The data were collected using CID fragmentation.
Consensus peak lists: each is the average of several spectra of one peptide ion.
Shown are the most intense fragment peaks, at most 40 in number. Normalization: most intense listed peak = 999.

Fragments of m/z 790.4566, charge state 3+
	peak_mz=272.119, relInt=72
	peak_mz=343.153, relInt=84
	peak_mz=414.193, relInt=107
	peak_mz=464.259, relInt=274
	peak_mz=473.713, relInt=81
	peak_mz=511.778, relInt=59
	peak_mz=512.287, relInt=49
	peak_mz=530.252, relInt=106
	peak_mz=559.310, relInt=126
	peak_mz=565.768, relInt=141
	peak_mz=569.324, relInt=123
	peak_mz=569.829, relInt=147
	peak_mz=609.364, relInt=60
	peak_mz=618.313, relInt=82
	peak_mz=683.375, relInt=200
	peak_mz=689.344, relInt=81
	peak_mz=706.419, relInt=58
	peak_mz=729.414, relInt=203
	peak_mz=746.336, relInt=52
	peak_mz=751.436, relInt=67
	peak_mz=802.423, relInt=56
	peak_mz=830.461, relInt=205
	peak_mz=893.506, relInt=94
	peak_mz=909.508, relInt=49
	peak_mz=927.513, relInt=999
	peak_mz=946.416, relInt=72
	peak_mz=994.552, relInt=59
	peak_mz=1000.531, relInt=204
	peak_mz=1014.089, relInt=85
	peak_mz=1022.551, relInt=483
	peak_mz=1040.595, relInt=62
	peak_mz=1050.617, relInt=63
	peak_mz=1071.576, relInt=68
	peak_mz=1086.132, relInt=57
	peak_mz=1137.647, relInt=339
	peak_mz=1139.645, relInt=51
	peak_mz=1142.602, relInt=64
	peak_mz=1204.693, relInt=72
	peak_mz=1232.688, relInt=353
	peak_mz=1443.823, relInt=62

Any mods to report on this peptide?
Yes; acetylation on the N-terminus.

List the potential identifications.
1) (+42.01)-SAAAALRPIEPLPLPTGLSLSPR - 0.99

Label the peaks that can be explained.
b3 at 272.119; b4 at 343.153; b5 at 414.193; y9++ at 464.259; b10++ at 511.778; y10-NH3++ at 512.287; y5 at 559.310; y11++ at 569.324; y11++ 13C at 569.829; b7 at 683.375; y7 at 729.414; y8 at 830.461; b9 at 893.506; y9-H2O at 909.508; y9 at 927.513; a10 at 994.552; y19++ at 1014.089; b10 at 1022.551; y10 at 1040.595; y11 at 1137.647; a12 at 1204.693; b12 at 1232.688

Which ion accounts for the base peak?
The peak at m/z 927.513 is assigned to y9, which represents the last 9 residues (PTGLSLSPR), charge 1+.